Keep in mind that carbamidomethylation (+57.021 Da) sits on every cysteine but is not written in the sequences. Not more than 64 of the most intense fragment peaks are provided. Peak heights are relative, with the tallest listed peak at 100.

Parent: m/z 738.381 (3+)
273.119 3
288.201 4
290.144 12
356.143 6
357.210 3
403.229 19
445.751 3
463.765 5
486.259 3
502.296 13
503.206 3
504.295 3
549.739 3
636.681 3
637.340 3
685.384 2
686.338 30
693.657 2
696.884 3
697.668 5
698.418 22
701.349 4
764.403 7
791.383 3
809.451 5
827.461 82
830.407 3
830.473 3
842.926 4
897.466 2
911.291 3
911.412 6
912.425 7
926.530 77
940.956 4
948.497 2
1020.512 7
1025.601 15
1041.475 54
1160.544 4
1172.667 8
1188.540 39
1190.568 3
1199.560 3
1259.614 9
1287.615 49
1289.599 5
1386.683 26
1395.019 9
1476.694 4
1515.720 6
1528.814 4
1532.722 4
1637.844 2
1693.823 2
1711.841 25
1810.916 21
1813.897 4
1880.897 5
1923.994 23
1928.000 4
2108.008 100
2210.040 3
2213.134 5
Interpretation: unidentified

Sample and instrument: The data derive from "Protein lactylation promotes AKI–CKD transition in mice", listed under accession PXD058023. Biological source: Mus musculus. Experimental condition: material: kidney. Digestion protease: trypsin. The data come from timsTOF Pro. The peak lists were processed by MaxQuant, which moves fragments of known charge to their 1+ m/z.